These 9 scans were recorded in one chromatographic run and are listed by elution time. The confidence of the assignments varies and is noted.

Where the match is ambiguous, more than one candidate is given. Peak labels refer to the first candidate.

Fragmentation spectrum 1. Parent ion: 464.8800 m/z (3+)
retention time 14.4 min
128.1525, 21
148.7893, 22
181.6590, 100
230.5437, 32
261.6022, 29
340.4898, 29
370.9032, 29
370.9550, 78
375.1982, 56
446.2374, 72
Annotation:
mz,ion
375.1982,y3 +AER
446.2374,y4 +A
Candidate peptides:
1) KKDESDDEAAER	60%
2) none of these	40%
Measured neutral mass: 1391.618 Da

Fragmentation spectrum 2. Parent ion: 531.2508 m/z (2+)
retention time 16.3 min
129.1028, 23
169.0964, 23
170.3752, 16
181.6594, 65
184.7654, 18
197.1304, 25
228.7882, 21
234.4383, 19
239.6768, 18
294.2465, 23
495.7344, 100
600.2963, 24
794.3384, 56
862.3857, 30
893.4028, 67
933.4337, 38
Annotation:
mz,ion
794.3384,y6
893.4028,y7 +V
495.7344,y8++ +P
169.0964,b2 +AP
129.1028,y1-H2O
197.1304,internal PV
Candidate peptides:
1) APVDEC(cam)KDK	85%
2) none of these	15%
PTMs: carbamidomethylation on C6
Intensity explained: 52%
Cleavages seen: 3 of 8
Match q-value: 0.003
Protein: DNA-directed RNA polymerase subunit beta (rpoB, P9WGY9)
Organism: Mycobacterium tuberculosis
Measured neutral mass: 1060.487 Da

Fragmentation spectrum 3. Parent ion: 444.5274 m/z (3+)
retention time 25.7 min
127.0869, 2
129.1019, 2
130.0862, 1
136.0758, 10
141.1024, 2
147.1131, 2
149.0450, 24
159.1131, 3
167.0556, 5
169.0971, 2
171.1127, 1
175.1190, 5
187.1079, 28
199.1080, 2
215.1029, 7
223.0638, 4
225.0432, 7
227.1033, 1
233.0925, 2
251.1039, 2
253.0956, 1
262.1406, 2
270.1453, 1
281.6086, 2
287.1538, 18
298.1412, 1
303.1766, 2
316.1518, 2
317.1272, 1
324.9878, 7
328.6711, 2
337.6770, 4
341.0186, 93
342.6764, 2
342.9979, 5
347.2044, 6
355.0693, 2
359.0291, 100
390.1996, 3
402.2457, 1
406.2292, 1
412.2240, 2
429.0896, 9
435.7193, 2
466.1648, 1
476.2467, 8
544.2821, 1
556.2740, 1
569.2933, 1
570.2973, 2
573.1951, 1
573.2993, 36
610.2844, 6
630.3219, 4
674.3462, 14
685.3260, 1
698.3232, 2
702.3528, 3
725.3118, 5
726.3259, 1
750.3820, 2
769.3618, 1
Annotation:
mz,ion
147.1131,y1 +K
406.2292,y4 +SAT
569.2933,y5 +Y
328.6711,y6++ +S
233.0925,b2 +MT
129.1019,y1-H2O
130.0862,y1-NH3
136.0758,immonium Y
Candidate peptides:
1) MTADC(cam)PSYSATK	50%
2) none of these	50%
Measured neutral mass: 1330.560 Da
Probable second peptide in the scan: DVTPEATR/2 at m/z 444.73, with y1 175.1190, b2 215.1029, b3 316.1518, y3 347.2044, y4 476.2467, y5 573.2993, y6 674.3462

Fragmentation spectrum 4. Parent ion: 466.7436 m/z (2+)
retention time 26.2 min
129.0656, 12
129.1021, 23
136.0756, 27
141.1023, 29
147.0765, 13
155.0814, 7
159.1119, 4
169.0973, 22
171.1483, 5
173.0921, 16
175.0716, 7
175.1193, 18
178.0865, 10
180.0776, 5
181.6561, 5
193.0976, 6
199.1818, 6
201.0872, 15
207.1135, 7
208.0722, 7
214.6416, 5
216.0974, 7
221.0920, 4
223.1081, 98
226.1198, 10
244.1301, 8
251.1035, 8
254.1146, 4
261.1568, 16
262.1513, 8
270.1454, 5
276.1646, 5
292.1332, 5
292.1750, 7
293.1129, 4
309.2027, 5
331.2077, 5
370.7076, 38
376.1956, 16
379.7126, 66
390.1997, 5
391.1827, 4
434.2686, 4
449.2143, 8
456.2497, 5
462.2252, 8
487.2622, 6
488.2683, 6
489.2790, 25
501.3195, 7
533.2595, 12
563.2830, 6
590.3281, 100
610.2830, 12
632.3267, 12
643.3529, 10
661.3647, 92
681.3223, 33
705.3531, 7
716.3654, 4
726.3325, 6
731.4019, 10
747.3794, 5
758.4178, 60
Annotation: nothing assigned
Candidate peptides: unassigned
Measured neutral mass: 931.473 Da

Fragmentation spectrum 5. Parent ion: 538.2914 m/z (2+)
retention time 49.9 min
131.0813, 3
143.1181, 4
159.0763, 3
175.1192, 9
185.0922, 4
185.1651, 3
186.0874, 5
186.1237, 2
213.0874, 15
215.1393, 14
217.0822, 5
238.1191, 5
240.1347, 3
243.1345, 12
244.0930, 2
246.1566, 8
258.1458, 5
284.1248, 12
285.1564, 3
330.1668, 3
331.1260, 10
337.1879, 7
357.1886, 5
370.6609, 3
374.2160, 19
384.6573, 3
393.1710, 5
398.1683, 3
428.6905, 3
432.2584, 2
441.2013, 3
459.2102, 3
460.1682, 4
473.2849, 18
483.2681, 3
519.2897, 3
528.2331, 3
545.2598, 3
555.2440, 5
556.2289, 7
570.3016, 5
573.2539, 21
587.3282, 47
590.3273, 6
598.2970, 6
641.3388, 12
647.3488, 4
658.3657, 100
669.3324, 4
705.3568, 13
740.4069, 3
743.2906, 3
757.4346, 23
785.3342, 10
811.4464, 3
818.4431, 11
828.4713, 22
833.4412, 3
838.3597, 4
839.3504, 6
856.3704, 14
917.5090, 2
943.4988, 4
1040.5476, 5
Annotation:
mz,ion
175.1192,y1 +R
432.2584,y3 +KE
818.4431,y7
917.5090,y8 +V
159.0763,b2 +AS
258.1458,b3 +V
240.1347,b3-H2O
131.0813,a2
Candidate peptides:
1) ASVADVTKER	35%
2) none of these	65%
Measured neutral mass: 1074.568 Da
Probable second peptide in the scan: IESENPDAVANVQAR/3 at m/z 538.27, with b2 243.1345, y2 246.1566, b3 330.1668, y3 374.2160, b4 459.2102, y4 473.2849, b5 573.2539, y5 587.3282, y6 658.3657, y7 757.4346, b7 785.3342, y8 828.4713, b8 856.3704, y9 943.4988, y10 1040.5476

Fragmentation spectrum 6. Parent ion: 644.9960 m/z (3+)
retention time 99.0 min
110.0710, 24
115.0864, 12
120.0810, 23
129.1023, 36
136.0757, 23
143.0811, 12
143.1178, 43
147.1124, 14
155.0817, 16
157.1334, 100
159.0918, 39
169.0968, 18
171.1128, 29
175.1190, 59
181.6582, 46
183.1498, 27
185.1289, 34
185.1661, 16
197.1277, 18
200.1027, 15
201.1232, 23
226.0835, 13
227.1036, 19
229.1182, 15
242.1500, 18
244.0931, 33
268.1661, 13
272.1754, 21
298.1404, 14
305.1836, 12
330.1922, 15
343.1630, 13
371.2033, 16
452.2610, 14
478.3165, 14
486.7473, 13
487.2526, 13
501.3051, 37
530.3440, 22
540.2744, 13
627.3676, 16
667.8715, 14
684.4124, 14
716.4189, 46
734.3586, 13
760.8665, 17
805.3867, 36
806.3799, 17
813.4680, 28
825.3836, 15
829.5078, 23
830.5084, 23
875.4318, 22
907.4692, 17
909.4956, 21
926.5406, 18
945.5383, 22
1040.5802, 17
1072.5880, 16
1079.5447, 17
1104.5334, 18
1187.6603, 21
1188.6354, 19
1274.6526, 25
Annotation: nothing assigned
Candidate peptides: unidentified
Measured neutral mass: 1931.966 Da
Part of the spectrum fits: ALVENMSDQDIWNLKR/3 at m/z 644.66, with y1 175.1190, b2 185.1289, y4 530.3440, y5 716.4189, y6 829.5078, y8 1072.5880, y10 1274.6526

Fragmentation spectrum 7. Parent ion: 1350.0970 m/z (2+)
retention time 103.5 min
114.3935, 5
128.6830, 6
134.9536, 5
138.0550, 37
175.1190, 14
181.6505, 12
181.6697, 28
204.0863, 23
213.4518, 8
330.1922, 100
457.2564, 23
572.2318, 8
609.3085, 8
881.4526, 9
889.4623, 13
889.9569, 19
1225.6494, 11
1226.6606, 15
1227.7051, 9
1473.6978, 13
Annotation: nothing assigned
Candidate peptides: no confident match
Measured neutral mass: 2698.179 Da

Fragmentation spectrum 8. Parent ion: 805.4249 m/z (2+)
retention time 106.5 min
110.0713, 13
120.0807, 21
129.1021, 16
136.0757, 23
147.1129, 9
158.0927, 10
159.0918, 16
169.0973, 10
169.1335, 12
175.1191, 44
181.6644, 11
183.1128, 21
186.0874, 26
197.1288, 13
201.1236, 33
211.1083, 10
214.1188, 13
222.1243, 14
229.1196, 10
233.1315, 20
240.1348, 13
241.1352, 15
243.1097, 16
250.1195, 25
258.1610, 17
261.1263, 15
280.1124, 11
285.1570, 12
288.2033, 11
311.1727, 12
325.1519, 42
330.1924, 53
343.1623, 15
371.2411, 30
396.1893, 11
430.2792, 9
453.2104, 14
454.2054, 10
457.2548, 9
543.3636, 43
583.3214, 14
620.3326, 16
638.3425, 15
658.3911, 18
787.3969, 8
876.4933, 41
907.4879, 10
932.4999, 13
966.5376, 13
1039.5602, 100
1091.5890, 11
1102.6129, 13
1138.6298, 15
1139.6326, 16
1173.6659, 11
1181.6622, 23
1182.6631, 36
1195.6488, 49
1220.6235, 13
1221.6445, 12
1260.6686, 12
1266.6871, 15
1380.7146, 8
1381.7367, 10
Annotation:
mz,ion
175.1191,y1 +R
288.2033,y2 +L
430.2792,y4 +AA
543.3636,y5 +I
658.3911,y6 +D
876.4933,y8 +AF
1039.5602,y9 +Y
1138.6298,y10 +V
1195.6488,y11 +G
1266.6871,y12 +A
229.1196,b2 +EV
343.1623,b3 +N
158.0927,y1-NH3
211.1083,b2-H2O
325.1519,b3-H2O
396.1893,b4-H2O
453.2104,b5-H2O
201.1236,a2
186.0874,internal NA
214.1188,internal VN
243.1097,internal NAG
285.1570,internal VNA
120.0807,immonium F
136.0757,immonium Y
1139.6326,y10 iso1
Candidate peptides:
1) EVNAGVYAFDIAALR isolated at M+1	90%
PTMs: none
Intensity explained: 51%
Cleavages seen: 11 of 14
Measured neutral mass: 1608.835 Da (M+1 peak)

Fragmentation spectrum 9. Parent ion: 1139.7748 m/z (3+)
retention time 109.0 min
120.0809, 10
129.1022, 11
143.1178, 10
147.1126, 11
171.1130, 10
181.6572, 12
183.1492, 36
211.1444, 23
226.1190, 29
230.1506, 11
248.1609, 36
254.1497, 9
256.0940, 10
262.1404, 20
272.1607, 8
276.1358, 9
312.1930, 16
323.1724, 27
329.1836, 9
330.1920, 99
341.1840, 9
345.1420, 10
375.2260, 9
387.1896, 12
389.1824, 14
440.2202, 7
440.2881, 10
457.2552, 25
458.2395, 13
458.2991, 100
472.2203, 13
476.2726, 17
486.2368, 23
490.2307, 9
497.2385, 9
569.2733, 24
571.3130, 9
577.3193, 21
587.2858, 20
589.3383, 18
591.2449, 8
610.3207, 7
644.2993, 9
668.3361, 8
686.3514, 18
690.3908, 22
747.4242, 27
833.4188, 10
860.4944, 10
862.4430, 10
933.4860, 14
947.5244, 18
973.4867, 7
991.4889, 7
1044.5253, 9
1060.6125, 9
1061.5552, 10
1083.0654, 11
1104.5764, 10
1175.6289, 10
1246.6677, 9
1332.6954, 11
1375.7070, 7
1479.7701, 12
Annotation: nothing assigned
Candidate peptides: unidentified
Measured neutral mass: 3416.303 Da
Part of the spectrum fits: GLIGTDAFQEADISGITMPITK/2 at m/z 1139.59, with y1 147.1126, b2 171.1130, y2 248.1609, y4 458.2991, y5 589.3383, y8 860.4944, y9 947.5244, y10 1060.6125, y11 1175.6289, y12 1246.6677, y13 1375.7070

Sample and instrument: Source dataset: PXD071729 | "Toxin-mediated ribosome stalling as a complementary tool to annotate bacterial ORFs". Origin (species): Mycobacterium tuberculosis H37Rv. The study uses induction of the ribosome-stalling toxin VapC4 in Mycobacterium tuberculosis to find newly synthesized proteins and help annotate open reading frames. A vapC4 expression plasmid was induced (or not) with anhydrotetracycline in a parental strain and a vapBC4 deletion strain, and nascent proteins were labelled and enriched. The peptides come from proteins digested with trypsin. Analysis was carried out on Orbitrap Eclipse.